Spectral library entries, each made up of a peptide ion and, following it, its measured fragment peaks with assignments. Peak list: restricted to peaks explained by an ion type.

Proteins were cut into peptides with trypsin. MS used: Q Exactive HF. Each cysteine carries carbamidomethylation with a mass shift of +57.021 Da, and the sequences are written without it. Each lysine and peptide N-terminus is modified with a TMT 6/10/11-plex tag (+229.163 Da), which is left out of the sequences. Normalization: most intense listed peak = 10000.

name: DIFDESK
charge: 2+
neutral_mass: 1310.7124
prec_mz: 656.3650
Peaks
120.081(419) imm. F
230.171(10000) cleaved tag
345.198(7177) b1
376.277(924) y1
430.288(1656) a2
458.282(2608) b2
463.309(2315) y2
574.342(444) y3-H2O
577.357(433) a3
592.351(2839) y3
605.352(1132) b3
647.360(285) precursor-H2O^2+
707.378(1177) y4
720.378(3684) b4
821.425(319) a5
849.419(1344) b5
854.449(1895) y5
936.453(293) b6
967.532(1179) y6
Confidence: high, 99%

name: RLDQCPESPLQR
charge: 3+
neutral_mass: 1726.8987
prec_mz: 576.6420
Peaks
101.072(754) imm. Q
133.043(1779) imm. C(cam)
158.093(435) y1-NH3
175.119(3384) y1
193.640(1003) b1^2+
199.108(672) PE-CO internal
227.103(762) PE internal
230.171(814) cleaved tag
286.152(616) y2-NH3
307.696(10000) b3^2+
314.135(599) PES internal
371.725(970) b4^2+
451.741(1630) b5^2+
482.330(488) b2-NH3
496.288(635) y4-NH3
513.316(1479) y4
564.789(1796) b7^2+
597.357(1326) b3-NH3
599.299(1193) b8-H2O^2+
600.348(2593) y5
608.305(2087) b8^2+
614.384(1276) b3
656.830(419) b9^2+
711.380(411) y6-H2O
725.415(839) b4-NH3
729.391(789) y6
826.444(3020) y7
1097.511(440) y9-NH3
1114.534(818) y9
Confidence: high, 99%

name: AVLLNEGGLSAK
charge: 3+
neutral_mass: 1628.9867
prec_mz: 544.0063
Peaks
102.056(2921) imm. E
228.135(812) GGL internal
230.171(6955) cleaved tag
244.093(2197) EGG internal
301.208(1344) b1
376.277(5495) y1
400.277(5443) b2
447.315(5119) y2
513.362(9052) b3
534.346(10000) y3
626.445(5365) b4
740.487(2835) b5
761.473(877) y6
983.573(2677) b8
Confidence: high, 99%

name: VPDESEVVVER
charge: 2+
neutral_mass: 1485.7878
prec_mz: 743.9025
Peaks
102.056(339) imm. E
112.088(346) imm. R-NH3
158.093(344) y1-NH3
175.120(4189) y1
213.088(415) PD internal
230.171(10000) cleaved tag
287.136(412) y2-NH3
301.245(5376) a1
329.239(5435) b1
342.130(483) PDE internal
386.205(427) y3-NH3
541.320(704) b3
558.205(847) PDESE internal
601.369(837) y5
657.275(906) PDESEV internal
757.395(355) b5
817.444(876) y7
886.437(1503) b6
946.486(2013) y8
985.506(983) b7
1061.520(485) y9
1084.576(509) b8
1158.567(6958) y10
Confidence: high, 99%

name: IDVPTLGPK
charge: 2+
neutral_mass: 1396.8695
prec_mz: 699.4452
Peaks
171.113(298) LG internal
230.171(5757) cleaved tag
315.260(1677) a1
343.255(1698) b1
376.277(967) y1
458.282(10000) b2
473.330(2456) y2
529.354(913) a3
530.351(3215) y3
557.352(2668) b3
643.436(1420) y4
744.482(834) y5
755.450(321) b5
841.537(3906) y6
925.554(357) b7
940.608(1429) y7
Confidence: high, 99%